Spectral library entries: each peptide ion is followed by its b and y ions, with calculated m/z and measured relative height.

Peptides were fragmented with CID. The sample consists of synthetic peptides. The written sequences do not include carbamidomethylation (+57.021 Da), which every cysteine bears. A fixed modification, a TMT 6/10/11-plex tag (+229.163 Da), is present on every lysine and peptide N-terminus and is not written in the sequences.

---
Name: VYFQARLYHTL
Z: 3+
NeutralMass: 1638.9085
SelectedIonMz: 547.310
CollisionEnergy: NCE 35
mzs: [233.15,492.30,497.79,533.27,554.33,635.86,639.37,704.39,754.91]
intensities: [8.6,3.4,29.3,1.7,3.4,44.8,1.7,100.0,1.7]
assignment: ["y2","b2","b6++","y4","b7++","b8++","b3","b9++","b10++"]

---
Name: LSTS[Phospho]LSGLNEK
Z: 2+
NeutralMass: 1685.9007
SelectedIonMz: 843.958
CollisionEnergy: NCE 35
mzs: [343.25,376.28,430.29,505.32,531.33,619.36,629.32,672.83,698.33,732.45,789.47,811.42,876.50,898.45,955.47,989.58,1068.55,1156.58,1182.60,1257.63,1311.64,1344.66]
intensities: [16.0,25.0,5.0,5.0,9.0,14.0,2.0,2.0,1.0,8.0,30.0,100.0,26.0,2.0,3.0,27.0,5.0,4.0,3.0,3.0,12.0,8.0]
assignment: ["b1","y1","b2","y2","b3","y3","y9++","y10++","b4","y4","y5","b5","y6","b6","b7","y7","b8","y8","b9","y9","b10","y10"]

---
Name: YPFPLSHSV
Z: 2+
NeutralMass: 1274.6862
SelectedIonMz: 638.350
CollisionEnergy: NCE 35
mzs: [342.18,393.23,393.71,429.21,490.29,536.29,579.81,847.49,883.47,934.52,1071.58]
intensities: [7.0,16.0,4.0,7.0,3.0,32.0,100.0,25.0,9.0,33.0,2.0]
assignment: ["y3","b1","y7++","y4","b2","b7++","b8++","b5","y8","b6","b7"]

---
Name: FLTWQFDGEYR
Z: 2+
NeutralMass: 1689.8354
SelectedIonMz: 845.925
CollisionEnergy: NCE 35
mzs: [338.18,377.24,490.32,524.25,591.37,601.27,639.27,657.81,777.45,786.34,905.51,914.40,1052.58,1100.48,1167.60,1201.53,1224.63,1314.61,1353.67,1516.73]
intensities: [46.0,24.0,23.0,96.0,20.0,6.0,5.0,1.0,10.0,10.0,20.0,10.0,9.0,18.0,100.0,29.0,3.0,22.0,38.0,7.0]
assignment: ["y2","b1","b2","y4","b3","y9++","y5","y10++","b4","y6","b5","y7","b6","y8","b7","y9","b8","y10","b9","b10"]

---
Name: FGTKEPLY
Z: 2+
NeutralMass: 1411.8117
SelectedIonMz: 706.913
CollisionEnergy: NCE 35
mzs: [295.17,377.24,392.22,434.26,446.79,511.31,535.31,559.83,616.38,878.52,892.57,979.57,1021.61,1036.59]
intensities: [2.0,10.0,3.0,3.0,11.0,100.0,7.0,24.0,51.0,4.0,4.0,3.0,16.0,18.0]
assignment: ["y2","b1","y3","b2","b4++","b5++","b3","b6++","b7++","y5","b4","y6","b5","y7"]

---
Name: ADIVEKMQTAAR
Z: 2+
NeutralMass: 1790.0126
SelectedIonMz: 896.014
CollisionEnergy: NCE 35
mzs: [301.21,317.19,416.23,418.24,517.80,529.32,546.30,557.85,628.39,631.86,677.34,687.40,688.40,737.92,745.91,757.43,773.44,808.96,1034.60,1114.69,1163.64,1245.73,1262.71,1373.79,1375.79,1474.83,1490.82,1545.87,1616.91]
intensities: [5.0,2.0,39.0,4.0,11.0,12.0,4.0,2.0,12.0,6.0,7.0,6.0,100.0,6.0,16.0,21.0,13.0,16.0,21.0,6.0,11.0,6.0,13.0,4.0,23.0,3.0,7.0,4.0,14.0]
assignment: ["b1","y3","b2","y4","y7++","b3","y5","b6++","b4","y9++","y6","b8++","y10++","b9++","y11++","b5","b10++","b11++","y7","b6","y8","b7","y9","b8","y10","b9","y11","b10","b11"]

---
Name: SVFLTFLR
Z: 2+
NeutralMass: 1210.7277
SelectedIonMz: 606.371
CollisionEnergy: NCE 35
mzs: [175.12,288.20,317.20,398.74,416.27,435.27,448.27,536.32,563.34,649.40,676.42,777.47,796.47,895.54,924.54,1037.62]
intensities: [19.0,6.0,33.3,11.9,48.8,16.7,8.3,32.2,91.7,26.2,59.5,83.3,65.5,46.4,100.0,81.0]
assignment: ["y1","y2","b1","y6++","b2","y3","y7++","y4","b3","y5","b4","b5","y6","y7","b6","b7"]

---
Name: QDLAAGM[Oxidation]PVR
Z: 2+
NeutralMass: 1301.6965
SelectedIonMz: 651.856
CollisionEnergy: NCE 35
mzs: [358.23,371.24,473.26,518.28,575.30,586.34,657.38,717.37,728.41,785.44,830.46,932.47,945.48,1128.59]
intensities: [15.0,7.0,100.0,2.0,5.0,16.0,14.0,8.0,15.0,16.0,49.0,22.0,13.0,9.0]
assignment: ["b1","y3","b2","y4","y5","b3","b4","y7","b5","b6","y8","b7","y9","b9"]

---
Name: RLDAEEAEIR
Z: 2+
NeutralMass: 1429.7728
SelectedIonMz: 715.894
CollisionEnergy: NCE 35
mzs: [288.20,386.27,407.73,417.25,472.26,488.28,499.36,507.77,523.26,572.30,614.38,617.33,628.84,685.42,746.37,814.46,817.41,932.43,943.50,1014.54,1045.52,1143.58,1256.67]
intensities: [57.0,8.0,1.0,2.0,3.0,25.0,3.0,4.0,1.0,14.0,68.0,21.0,17.0,15.0,3.0,21.0,75.0,9.0,34.0,9.0,16.0,100.0,20.0]
assignment: ["y2","b1","b5++","y3","b6++","y4","b2","b7++","y9++","b8++","b3","y5","b9++","b4","y6","b5","y7","y8","b6","b7","y9","b8","b9"]

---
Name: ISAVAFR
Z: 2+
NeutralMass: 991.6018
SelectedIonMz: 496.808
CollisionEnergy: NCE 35
mzs: [175.12,322.19,343.25,393.22,430.29,492.29,501.32,563.33,600.39,650.36,671.43,818.50]
intensities: [25.0,3.0,22.0,4.0,11.0,2.0,18.0,10.0,55.0,65.0,100.0,34.0]
assignment: ["y1","y2","b1","y3","b2","y4","b3","y5","b4","y6","b5","b6"]

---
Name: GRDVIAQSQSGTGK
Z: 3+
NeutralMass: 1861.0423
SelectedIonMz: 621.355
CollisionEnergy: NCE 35
mzs: [222.15,279.66,287.19,329.20,376.28,385.74,403.73,421.26,433.30,443.29,447.25,485.29,511.28,528.80,534.34,546.80,558.32,591.37,592.83,603.34,636.35,657.39,664.86,678.40,715.38,743.89,770.47,788.44,806.46,841.51,893.49,969.57,1021.55,1056.60,1092.58,1184.66,1205.67,1304.74,1328.71]
intensities: [4.0,49.0,4.0,6.0,14.0,11.0,2.0,16.0,53.0,4.0,2.0,42.0,3.0,34.0,31.0,2.0,14.0,75.0,90.0,9.0,34.0,5.0,31.0,100.0,29.0,7.0,11.0,5.0,12.0,14.0,27.0,19.0,3.0,8.0,5.0,3.0,2.0,19.0,1.0]
assignment: ["b2++","b3++","b1","b4++","y1","b5++","y6++","b6++","y2","b2","y7++","b7++","y8++","b8++","y3","y9++","b3","y4","b9++","y10++","b10++","b4","b11++","y5","b12++","b13++","b5","y13++","y6","b6","y7","b7","y8","b8","y9","b9","y10","y11","b11"]